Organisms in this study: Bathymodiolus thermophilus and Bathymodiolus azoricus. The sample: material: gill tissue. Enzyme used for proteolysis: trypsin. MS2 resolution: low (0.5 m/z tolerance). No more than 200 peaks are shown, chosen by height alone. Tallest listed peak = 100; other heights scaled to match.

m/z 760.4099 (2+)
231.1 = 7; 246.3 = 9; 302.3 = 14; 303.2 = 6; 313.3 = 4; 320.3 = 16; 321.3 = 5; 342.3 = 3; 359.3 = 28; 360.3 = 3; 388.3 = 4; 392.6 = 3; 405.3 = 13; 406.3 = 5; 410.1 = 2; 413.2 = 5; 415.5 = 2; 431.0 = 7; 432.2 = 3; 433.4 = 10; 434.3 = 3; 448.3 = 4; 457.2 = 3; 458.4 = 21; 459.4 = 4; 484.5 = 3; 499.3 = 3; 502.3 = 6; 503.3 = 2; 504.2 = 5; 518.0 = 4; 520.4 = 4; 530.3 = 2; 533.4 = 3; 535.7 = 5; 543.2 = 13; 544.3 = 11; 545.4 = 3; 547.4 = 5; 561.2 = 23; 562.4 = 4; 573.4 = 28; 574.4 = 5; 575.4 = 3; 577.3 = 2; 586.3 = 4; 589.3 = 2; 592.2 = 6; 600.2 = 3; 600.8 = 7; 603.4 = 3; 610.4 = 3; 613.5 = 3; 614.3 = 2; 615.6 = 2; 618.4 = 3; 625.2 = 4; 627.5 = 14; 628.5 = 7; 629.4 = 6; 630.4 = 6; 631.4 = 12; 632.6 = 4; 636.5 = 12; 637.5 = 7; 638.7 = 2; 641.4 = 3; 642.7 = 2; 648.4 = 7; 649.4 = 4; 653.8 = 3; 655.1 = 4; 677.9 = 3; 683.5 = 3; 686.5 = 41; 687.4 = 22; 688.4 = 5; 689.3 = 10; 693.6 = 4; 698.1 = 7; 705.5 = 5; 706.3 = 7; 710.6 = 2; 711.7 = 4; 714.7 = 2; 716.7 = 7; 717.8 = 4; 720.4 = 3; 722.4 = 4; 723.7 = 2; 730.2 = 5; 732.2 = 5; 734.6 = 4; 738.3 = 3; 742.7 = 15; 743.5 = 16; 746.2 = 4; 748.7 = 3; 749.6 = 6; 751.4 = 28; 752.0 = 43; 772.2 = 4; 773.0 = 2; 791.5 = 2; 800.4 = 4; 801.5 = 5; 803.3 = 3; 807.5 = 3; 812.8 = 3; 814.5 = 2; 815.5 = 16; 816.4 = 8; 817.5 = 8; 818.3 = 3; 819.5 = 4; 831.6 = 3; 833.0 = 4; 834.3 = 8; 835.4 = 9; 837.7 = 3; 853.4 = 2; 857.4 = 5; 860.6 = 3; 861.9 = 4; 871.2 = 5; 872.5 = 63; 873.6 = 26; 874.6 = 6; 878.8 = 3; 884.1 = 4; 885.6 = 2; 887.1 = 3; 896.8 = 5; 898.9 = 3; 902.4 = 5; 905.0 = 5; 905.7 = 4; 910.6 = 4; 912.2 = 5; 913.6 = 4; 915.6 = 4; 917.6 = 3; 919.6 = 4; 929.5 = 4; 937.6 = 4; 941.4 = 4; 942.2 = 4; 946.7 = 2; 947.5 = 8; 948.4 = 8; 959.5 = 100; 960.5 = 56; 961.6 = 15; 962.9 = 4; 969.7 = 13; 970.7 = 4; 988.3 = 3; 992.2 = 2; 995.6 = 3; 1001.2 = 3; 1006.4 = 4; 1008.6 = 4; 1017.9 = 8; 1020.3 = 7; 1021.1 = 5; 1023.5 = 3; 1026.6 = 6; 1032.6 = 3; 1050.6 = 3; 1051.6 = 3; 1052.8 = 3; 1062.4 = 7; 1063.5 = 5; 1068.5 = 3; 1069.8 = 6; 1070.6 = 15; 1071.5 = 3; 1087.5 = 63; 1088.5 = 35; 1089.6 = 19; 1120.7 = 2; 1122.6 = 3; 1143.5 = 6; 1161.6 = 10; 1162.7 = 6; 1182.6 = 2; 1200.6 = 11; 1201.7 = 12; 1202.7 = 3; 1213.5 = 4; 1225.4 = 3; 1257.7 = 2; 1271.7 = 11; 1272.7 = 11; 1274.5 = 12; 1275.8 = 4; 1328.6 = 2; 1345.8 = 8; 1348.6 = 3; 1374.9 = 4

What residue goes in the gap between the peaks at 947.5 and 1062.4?
The step is 114.9; aspartate (D) has residue mass 115.0 and matches it.

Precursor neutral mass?
The calculation (m/z − 1.00728) × 2 returns 1518.805 Da.

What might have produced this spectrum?
FTALQSGEIDVLAR
Posterior probability: 0.99

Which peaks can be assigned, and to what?
959.5 y9
1087.5 y10
872.5 y8
960.5 y9 M+1
686.5 y6
1088.5 y10 M+1
573.4 y5
359.3 y3
751.4 parent-H2O²⁺
873.6 y8 M+1
458.4 y4
815.5 y7
320.3 b3
1070.6 y10-NH3
302.3 b3-H2O
627.5 y12-H2O²⁺
405.3 a4
543.2 b5-H2O
631.4 b6-NH3
636.5 y12²⁺
1200.6 y11
1272.7 y12 M+1
1271.7 y12
433.4 b4
1161.6 b11
246.3 y2
817.5 b8-NH3
947.5 b9
1345.8 b13
648.4 b6
231.1 b2-H2O
1062.4 b10
1162.7 b11 M+1
1063.5 b10 M+1
574.4 y5 M+1
705.5 b7
459.4 y4 M+1
929.5 b9-H2O
632.6 b6-NH3 M+1
360.3 y3 M+1
1071.5 y10-NH3 M+1
818.3 b8-NH3 M+1
434.3 b4 M+1
1257.7 b12-NH3

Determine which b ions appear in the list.
b3, b4, b6, b7, b9, b10, b11 and b13.

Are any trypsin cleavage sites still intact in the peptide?
It has none.